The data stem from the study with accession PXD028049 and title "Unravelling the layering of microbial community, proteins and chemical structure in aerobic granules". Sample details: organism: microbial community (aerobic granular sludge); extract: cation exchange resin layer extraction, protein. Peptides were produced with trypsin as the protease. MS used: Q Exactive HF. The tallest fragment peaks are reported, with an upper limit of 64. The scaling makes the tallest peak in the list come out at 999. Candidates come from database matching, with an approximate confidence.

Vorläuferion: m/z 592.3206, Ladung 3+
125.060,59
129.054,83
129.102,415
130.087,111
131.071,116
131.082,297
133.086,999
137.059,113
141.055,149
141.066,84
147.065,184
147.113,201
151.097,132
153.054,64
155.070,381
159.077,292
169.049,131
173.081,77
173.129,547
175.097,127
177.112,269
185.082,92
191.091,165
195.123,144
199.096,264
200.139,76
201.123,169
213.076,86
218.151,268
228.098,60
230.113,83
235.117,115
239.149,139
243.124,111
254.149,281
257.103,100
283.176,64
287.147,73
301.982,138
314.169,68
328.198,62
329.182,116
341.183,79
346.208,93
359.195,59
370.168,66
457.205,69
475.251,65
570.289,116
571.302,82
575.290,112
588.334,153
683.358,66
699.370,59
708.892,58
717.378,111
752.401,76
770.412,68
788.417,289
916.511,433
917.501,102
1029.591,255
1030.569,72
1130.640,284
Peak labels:
  129.102 y1-H2O
  130.087 y1-NH3
  131.082 a2
  141.066 b2-H2O
  147.113 y1
  159.077 b2
  200.139 y2-H2O
  201.123 y2-NH3
  218.151 y2
  254.149 b3-H2O
  314.169 internal AEL
  328.198 y3-H2O
  329.182 y3-NH3
  341.183 b4-H2O
  346.208 y3
  359.195 b4
  475.251 y4
  571.302 y5-NH3
  588.334 y5
  699.370 y6-H2O
  708.892 y13²⁺
  717.378 y6
  752.401 y14²⁺
  770.412 y7-H2O
  788.417 y7
  916.511 y8
  1029.591 y9
  1130.640 y10
Peptide call: ASLSGTQTIKAELEQAK
Match confidence: highly likely, 90%
Chemical formula: C75H131N21O28 | Calculated mass: 1773.9472 Da | Error: -4.1 ppm | Share of listed intensity explained: 45% | Bonds covered: 13 of 16 | Measured neutral mass: 1773.940 Da | Order not shown by the fragments: A1-S2, G5-Q7